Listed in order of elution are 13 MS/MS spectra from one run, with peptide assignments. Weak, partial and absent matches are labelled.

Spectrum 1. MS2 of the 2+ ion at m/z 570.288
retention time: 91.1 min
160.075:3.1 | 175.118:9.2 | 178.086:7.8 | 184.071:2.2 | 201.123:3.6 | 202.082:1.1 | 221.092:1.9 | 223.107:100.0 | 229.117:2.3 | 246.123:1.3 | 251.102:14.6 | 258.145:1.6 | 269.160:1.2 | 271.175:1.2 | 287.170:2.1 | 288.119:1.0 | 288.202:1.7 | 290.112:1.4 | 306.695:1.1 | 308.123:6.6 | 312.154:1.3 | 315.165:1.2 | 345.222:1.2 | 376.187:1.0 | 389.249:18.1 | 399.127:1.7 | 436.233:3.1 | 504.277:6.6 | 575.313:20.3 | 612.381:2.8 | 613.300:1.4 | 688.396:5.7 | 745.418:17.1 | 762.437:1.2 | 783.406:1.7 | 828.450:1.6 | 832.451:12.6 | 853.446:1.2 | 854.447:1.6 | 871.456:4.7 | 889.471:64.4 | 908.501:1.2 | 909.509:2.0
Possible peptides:
- SYGSGLADTLR 99%
Calculated mass: 1138.5619 Da
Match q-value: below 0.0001
Measured neutral mass: 1138.561 Da
Ions assigned:
175.118  y1
184.071  int GSG-H2O
202.082  int GSG
221.092  int YG
223.107  a2
251.102  b2
258.145  int SGL
271.175  y2-NH3
288.119  int ADT
288.202  y2
290.112  b3-H2O
308.123  b3
315.165  int GSGL
389.249  y3
436.233  y9-H2O++
504.277  y4
575.313  y5
688.396  y6
745.418  y7
832.451  y8
871.456  y9-H2O
889.471  y9

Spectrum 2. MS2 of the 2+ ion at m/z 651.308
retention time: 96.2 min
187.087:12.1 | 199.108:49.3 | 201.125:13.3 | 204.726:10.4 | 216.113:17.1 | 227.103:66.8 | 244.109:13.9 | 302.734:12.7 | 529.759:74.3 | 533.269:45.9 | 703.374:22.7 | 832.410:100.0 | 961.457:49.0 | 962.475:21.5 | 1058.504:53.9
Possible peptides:
- GWPEEGIEAGTR 90%
Calculated mass: 1300.6048 Da
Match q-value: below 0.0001
Measured neutral mass: 1300.601 Da
Ions assigned:
199.108  int PE-CO
216.113  a2
227.103  int PE
244.109  b2
529.759  y10++
533.269  y5
703.374  y7
832.410  y8
961.457  y9
1058.504  y10

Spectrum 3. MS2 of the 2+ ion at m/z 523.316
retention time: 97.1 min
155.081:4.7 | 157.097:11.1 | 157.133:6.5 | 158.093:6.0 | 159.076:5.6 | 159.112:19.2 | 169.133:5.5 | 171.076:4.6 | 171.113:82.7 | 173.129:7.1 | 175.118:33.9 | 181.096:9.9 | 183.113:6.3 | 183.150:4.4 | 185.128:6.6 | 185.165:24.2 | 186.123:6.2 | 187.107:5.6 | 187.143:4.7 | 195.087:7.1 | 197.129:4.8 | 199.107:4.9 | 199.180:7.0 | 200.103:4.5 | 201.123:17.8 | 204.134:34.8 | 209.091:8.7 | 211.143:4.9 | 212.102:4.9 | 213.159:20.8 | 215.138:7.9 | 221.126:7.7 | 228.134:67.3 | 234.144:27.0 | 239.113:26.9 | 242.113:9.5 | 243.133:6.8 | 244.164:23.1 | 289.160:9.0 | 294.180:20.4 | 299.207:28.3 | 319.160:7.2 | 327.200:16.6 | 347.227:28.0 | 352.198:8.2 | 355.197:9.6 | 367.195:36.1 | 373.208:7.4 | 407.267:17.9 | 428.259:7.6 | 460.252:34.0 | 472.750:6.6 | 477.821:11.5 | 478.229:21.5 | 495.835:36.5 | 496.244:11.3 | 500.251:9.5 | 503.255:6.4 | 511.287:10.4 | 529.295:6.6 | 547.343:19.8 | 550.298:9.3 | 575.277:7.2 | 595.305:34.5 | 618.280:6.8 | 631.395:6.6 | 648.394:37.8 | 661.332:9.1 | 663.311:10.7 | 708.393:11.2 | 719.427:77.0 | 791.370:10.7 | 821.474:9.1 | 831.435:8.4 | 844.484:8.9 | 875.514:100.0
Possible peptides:
- AVGVATSLLSK 99%
Calculated mass: 1044.6179 Da
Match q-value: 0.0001
Measured neutral mass: 1044.617 Da
Ions assigned:
171.113  b2
228.134  b3
234.144  y2
299.207  a4
327.200  b4
347.227  y3
373.208  int ATSL
547.343  y5
648.394  y6
719.427  y7
875.514  y9
Apparently also in the isolation window: EPLLVEYGK [z=2] - y2 204.134, y3 367.195, y5 595.305, y6 708.393, y7 821.474

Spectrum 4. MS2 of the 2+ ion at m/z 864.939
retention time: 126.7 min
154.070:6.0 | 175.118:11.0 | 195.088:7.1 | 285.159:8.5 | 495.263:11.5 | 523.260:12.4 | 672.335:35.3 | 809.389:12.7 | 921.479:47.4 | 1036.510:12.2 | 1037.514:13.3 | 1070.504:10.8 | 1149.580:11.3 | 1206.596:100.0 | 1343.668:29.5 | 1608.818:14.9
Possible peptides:
- GINTHGLDGVEAFAATR 90%
Calculated mass: 1727.8591 Da
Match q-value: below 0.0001
Measured neutral mass: 1727.863 Da
Ions assigned:
175.118  y1
195.088  int HG
285.159  b3
495.263  a5
523.260  b5
672.335  y13++
921.479  y9
1036.510  y10
1037.514  y10 iso1
1149.580  y11
1206.596  y12
1343.668  y13

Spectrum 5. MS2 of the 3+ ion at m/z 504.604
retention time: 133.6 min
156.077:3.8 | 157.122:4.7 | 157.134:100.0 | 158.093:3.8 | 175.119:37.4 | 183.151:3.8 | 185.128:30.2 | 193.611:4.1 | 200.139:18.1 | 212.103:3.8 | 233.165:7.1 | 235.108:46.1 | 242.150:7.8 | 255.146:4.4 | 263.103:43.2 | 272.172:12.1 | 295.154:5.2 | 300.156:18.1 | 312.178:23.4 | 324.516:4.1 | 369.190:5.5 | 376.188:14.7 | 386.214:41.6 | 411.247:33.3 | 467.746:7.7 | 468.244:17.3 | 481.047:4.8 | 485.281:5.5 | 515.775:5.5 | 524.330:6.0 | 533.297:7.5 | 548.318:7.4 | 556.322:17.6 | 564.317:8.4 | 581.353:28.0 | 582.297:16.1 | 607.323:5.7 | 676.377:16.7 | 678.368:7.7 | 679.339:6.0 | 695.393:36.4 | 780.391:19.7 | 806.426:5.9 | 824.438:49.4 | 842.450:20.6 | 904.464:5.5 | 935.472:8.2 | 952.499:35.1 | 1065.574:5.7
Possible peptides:
- ALDFLQENGLVHR 99%
Calculated mass: 1510.7892 Da
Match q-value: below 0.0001
Measured neutral mass: 1510.790 Da
Ions assigned:
157.134  a2
158.093  y1-NH3
175.119  y1
185.128  b2
235.108  int DF-CO
242.150  int LQ
263.103  int DF
295.154  y2-NH3
300.156  b3
312.178  y2
376.188  int LDF
411.247  y3
467.746  y8-H2O++
468.244  y8-NH3++
524.330  y4
533.297  y9++
581.353  y5
678.368  y6-NH3
695.393  y6
806.426  y7-H2O
824.438  y7
935.472  y8-NH3
952.499  y8
1065.574  y9
Apparently also in the isolation window: GVRPGDLFLAVPGGR [z=3] - y4 386.214, y5 485.281, y6 556.322, b6 582.297, b8 842.450

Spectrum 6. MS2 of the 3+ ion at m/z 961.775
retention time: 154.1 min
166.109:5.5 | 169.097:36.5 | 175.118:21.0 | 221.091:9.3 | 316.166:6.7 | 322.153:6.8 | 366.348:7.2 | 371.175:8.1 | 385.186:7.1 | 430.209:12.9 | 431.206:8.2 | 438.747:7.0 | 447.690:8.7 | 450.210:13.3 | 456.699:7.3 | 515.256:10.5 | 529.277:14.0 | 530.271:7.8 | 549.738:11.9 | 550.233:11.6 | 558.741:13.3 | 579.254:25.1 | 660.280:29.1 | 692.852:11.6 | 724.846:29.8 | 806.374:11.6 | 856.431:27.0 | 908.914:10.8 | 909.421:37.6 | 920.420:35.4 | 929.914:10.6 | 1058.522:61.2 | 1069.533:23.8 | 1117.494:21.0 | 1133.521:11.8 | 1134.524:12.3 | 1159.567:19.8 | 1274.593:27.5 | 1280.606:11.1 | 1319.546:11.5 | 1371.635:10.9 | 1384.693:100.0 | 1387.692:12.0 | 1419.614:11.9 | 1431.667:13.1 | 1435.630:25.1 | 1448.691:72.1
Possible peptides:
- QM[+15.9949]LDHAAEFGYGVPAFNVNNLEQM[+15.9949]R 90%
Calculated mass: 2882.3116 Da
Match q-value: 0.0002
Measured neutral mass: 2882.303 Da
Ions assigned:
169.097  int PA
175.118  y1
221.091  int GY
316.166  int PAF
322.153  y2
371.175  b3-H2O
430.209  int PAFN
447.690  b8-H2O++
450.210  y3
456.699  b8++
515.256  y4-CH4SO
529.277  int PAFNV
549.738  b10-H2O++
550.233  b10-NH3++
558.741  b10++
579.254  y4
692.852  y12-CH4SO++
724.846  y12++
806.374  y6
920.420  y7
1069.533  y9-CH4SO
1133.521  y9
1134.524  y9 iso1
1280.606  y10
1319.546  b12-NH3
1371.635  b13-CH4SO
1384.693  y12-CH4SO
1431.667  y12-NH3
1435.630  b13
1448.691  y12

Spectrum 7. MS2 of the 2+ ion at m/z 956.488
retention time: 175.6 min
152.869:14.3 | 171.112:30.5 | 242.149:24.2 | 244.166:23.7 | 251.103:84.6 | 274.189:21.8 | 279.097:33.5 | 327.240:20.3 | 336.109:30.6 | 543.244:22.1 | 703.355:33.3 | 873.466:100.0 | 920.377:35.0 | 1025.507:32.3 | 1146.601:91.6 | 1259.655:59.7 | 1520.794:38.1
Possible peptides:
- DYIGGFITTAGIGAEEVAK 90%
Calculated mass: 1910.9626 Da
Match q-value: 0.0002
Measured neutral mass: 1910.961 Da
Ions assigned:
171.112  int IG
242.149  int AGI
251.103  a2
279.097  b2
703.355  y7
873.466  y9
1146.601  y12
1520.794  y16

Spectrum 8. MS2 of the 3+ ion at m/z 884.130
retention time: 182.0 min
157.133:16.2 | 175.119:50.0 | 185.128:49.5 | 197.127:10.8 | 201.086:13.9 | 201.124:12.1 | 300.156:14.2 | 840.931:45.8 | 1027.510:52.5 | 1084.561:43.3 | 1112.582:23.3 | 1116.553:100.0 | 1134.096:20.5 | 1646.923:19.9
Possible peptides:
- LAAEVLEMIGEHIKPGVTTEELDR 60%
- something else 40%
Measured neutral mass: 2649.368 Da
Ions assigned:
157.133  a2
175.119  y1
185.128  b2
201.086  int AE
201.124  int VT
300.156  int AEV
840.931  y15++
1027.510  y18++
1116.553  y10

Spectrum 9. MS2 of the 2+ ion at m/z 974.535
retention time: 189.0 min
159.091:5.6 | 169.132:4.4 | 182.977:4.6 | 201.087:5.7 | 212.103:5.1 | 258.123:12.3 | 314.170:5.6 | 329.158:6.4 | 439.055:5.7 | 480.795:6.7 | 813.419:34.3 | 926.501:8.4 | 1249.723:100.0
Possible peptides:
- AWAELQPLLIGPLAEGNR 90%
Calculated mass: 1947.0578 Da
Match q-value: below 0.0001
Measured neutral mass: 1947.055 Da
Ions assigned:
159.091  W immonium
201.087  int AE
258.123  b2
314.170  int AEL
329.158  b3
813.419  y8
926.501  y9
1249.723  y12

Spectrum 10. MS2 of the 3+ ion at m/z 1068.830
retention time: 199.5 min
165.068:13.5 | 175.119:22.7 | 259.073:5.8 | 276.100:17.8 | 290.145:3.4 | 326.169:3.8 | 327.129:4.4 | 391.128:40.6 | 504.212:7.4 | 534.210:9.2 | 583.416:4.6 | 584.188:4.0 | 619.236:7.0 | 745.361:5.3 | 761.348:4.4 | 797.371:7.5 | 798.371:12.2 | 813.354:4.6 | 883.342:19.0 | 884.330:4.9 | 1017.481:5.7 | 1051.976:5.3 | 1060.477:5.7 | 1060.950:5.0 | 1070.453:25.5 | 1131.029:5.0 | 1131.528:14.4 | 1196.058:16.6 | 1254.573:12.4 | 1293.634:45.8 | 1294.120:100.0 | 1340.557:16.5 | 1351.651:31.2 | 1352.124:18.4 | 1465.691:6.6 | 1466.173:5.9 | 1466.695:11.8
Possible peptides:
- M[+15.9949]QDLDPVETQEWLDALESVLDREGEDR 90%
Calculated mass: 3203.4565 Da
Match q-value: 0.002
Measured neutral mass: 3203.468 Da
Ions assigned:
175.119  y1
259.073  b2-NH3
276.100  b2
290.145  y2
326.169  int LDP
327.129  b3-CH4SO
391.128  b3
504.212  b4
619.236  b5
761.348  y6
1131.029  y19++

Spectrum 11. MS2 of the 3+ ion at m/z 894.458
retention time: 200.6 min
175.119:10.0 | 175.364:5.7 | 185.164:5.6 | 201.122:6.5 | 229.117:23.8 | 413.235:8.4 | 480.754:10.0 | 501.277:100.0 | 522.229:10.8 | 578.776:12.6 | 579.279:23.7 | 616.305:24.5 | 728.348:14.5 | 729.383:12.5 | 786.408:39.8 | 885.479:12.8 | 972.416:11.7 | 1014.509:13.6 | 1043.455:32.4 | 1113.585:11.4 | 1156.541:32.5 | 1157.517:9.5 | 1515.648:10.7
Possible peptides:
- IGSEAEQEQAIIDALVEVGLDPQTR 90%
Calculated mass: 2680.3556 Da
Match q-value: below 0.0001
Measured neutral mass: 2680.352 Da
Ions assigned:
175.119  y1
201.122  int ID-CO
229.117  int ID
413.235  int AIID
501.277  y4
616.305  y5
729.383  y6
786.408  y7
885.479  y8
972.416  b9
1014.509  y9
1043.455  b10
1113.585  y10
1156.541  b11

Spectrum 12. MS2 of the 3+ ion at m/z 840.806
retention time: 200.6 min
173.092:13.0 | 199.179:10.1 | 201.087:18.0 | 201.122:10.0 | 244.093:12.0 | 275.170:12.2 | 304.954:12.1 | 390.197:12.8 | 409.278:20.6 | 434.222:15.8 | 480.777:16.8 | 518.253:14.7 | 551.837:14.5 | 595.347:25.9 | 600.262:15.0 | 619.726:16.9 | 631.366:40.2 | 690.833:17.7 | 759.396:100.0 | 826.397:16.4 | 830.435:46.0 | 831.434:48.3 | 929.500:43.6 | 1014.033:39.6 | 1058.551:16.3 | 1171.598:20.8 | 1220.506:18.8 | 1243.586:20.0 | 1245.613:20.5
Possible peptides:
- VPLVVLINGGSASAAEIVAGALQDQK 90%
Calculated mass: 2519.3959 Da
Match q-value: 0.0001
Measured neutral mass: 2519.396 Da
Ions assigned:
275.170  y2
390.197  y3
409.278  b4
518.253  y4
759.396  y7
830.435  y8
831.434  y8 iso1
929.500  y9

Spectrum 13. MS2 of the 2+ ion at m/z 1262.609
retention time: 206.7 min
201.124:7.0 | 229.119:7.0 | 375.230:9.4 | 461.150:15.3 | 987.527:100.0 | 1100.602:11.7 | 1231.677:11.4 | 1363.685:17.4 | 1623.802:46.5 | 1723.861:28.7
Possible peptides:
- EVTDEDIVNFMMIPLC[+57.0215]LETVR 90%
Calculated mass: 2523.2059 Da
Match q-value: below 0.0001
Measured neutral mass: 2523.203 Da
Ions assigned:
201.124  a2
229.119  b2
375.230  y3
461.150  int TDED
987.527  y8
1100.602  y9
1231.677  y10
1623.802  y13

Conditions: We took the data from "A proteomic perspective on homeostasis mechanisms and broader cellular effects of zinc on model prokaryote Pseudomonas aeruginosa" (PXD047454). Sample species: Pseudomonas aeruginosa PAO1. Proteomic study of how zinc availability affects Pseudomonas aeruginosa, comparing cultures grown in M9 minimal medium with or without 14.2 µM added Zn2+. Strain MPAO1 and a cntM knockout unable to make the zinc-complexing metabolite pseudopaline were used, with biological triplicates analysed by both DDA and DIA. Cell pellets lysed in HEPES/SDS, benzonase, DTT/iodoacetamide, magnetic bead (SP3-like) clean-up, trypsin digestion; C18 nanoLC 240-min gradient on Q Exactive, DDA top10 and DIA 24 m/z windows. Conditions of this sample: material: cells; medium: M9 minimal medium; time: 16 h (mid-log phase). Enzyme used for proteolysis: trypsin. Run on Q Exactive.